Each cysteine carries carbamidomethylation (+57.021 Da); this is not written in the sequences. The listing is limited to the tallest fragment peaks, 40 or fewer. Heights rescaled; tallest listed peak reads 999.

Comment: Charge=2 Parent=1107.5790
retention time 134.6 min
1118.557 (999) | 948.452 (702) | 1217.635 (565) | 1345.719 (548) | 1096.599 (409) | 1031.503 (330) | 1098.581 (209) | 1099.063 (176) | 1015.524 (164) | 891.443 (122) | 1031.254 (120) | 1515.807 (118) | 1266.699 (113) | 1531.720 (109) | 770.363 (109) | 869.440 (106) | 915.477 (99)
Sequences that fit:
* ALAEAGADAVKVGIGPGSICTTR [0.90]
Calculated monoisotopic mass: 2213.1474 Da
Error: -1.8 ppm
Cleavages seen: 9 of 22
Species: Pseudomonas putida
Neutral mass: 2213.143 Da
Residues whose order the peaks leave open: A1-L2, A3-E4, A5-D8, G13-I14, P16-R23
Assigned peaks: 1118.557 is y11, 948.452 is y9, 1217.635 is y12, 1345.719 is y13, 1096.599 is b12, 1098.581 is precursor-H2O 2+, 1099.063 is precursor-NH3 2+, 1015.524 is y21 2+, 891.443 is y8, 1515.807 is y15, 1266.699 is b14, 770.363 is b9, 869.440 is b10, 915.477 is y19 2+

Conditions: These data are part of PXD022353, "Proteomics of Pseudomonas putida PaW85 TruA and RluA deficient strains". The material is from Pseudomonas putida KT2440. Recorded for this sample: strain: PaW85 (KT2440 isogenic); material: whole cells; genotype: truA deletion; medium: M9 glucose + casamino acids; time: mid-log phase. The enzyme used for digestion was trypsin. Instrument | LTQ Orbitrap XL.